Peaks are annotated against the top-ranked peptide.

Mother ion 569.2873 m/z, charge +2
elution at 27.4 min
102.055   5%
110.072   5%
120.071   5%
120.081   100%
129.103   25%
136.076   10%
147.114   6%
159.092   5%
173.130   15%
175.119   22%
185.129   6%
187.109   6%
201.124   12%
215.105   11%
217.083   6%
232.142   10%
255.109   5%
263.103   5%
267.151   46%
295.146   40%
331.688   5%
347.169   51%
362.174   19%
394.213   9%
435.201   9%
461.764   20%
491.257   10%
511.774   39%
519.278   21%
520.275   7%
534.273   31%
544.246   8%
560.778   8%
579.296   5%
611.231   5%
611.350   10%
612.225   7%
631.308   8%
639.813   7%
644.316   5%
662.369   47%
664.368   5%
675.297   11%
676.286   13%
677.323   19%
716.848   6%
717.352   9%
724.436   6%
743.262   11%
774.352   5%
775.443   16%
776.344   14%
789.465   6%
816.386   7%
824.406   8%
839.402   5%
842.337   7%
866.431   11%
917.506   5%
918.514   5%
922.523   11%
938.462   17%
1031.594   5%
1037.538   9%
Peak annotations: 175.119 -> y1 +R; 866.431 -> y7; 511.774 -> y8^2+ +R; 816.386 -> b7; 255.109 -> b2-17; 560.778 -> precursor-17^2+; 120.081 -> immonium F; 159.092 -> immonium W
Candidate peptides:
1. DRGMVAWFR 0.99
Chemical formula: C51H76N16O12S
Theoretical neutral mass: 1136.5549 Da
Precursor mass error: +4.5 ppm
Protein match: Peptidase S54, rhomboid domain protein (DEACI_2549, A0A8S0W8K4)
Neutral mass: 1136.560 Da
Order not shown by the fragments: G3-W7

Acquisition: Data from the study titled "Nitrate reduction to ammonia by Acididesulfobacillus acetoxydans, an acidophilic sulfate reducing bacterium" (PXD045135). Organism(s): Acididesulfobacillus acetoxydans. Experimental condition: strain: DSM 29876; material: cells; medium: anoxic basal medium with glycerol and yeast extract; time: mid-exponential phase; treatment: nitrate as electron acceptor (20 mM nitrate). Proteolysis: trypsin. The instrument was Orbitrap Exploris 480, and the fragmentation method was HCD.